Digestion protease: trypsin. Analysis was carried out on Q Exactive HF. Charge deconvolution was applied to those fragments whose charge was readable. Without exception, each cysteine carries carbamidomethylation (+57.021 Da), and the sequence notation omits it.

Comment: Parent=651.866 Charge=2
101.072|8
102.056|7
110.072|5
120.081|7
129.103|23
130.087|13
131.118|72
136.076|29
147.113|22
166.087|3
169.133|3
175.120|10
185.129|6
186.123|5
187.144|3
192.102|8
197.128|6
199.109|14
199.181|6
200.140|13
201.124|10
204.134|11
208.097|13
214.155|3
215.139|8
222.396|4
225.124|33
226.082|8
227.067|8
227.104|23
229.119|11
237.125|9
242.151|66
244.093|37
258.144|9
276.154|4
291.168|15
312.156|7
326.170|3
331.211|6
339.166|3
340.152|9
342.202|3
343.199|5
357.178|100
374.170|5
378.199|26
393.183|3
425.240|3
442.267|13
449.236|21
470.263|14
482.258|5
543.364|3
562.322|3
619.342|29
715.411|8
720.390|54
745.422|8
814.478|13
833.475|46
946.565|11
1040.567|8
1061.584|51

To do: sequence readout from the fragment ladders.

Taking the precursor at m/z 651.866 with its charge of 2+, we get a neutral mass of 1301.717 Da.

For the y series, read from the C-terminus and start from water plus a proton (19.018):
y1 147.113: +128.095 = K
y2 204.134: +57.021 = G
y3 291.168: +87.034 = S
y4 378.199: +87.031 = S
y5 449.236: +71.037 = A
y6 562.322: +113.086 = L/I
y7 619.342: +57.020 = G
y8 720.390: +101.048 = T
y9 833.475: +113.085 = L/I
y10 946.565: +113.090 = L/I
y11 1061.584: +115.019 = D
Last y ion to MH+: 241.14 = maybe L/I + Q; order not shown

Starting from a proton (1.007), the b series reads from the N-terminus:
b2 242.151: +241.144 = maybe L/I + Q; order not shown
b3 357.178: +115.027 = D
b4 470.263: +113.085 = L/I

So far the sequence reads <gap 241.144>DLLTGLASSGK, with masses in place of the unread parts. Leu and Ile weigh the same, so both are written L.

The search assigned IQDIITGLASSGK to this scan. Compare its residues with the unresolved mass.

IQ accounts for the 241.144 gap (calc. 241.143).
Its calculated mass is 1301.719 Da, and the precursor gives 1301.717.

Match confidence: high
Peak assignments: [(147.113, "y1"), (204.134, "y2"), (291.168, "y3"), (378.199, "y4"), (449.236, "y5"), (562.322, "y6"), (619.342, "y7"), (720.390, "y8"), (833.475, "y9"), (946.565, "y10"), (1061.584, "y11"), (242.151, "b2"), (357.178, "b3"), (470.263, "b4"), (129.103, "y1-H2O"), (130.087, "y1-NH3"), (186.123, "y2-H2O"), (225.124, "b2-NH3"), (339.166, "b3-H2O"), (340.152, "b3-NH3"), (214.155, "a2"), (442.267, "a4"), (185.129, "int LA"), (187.144, "int IT-CO"), (197.128, "int IT-H2O"), (201.124, "int DI-CO"), (215.139, "int IT"), (229.119, "int DI"), (244.093, "int QD"), (342.202, "int DII"), (343.199, "int TGLA"), (101.072, "Q immonium")]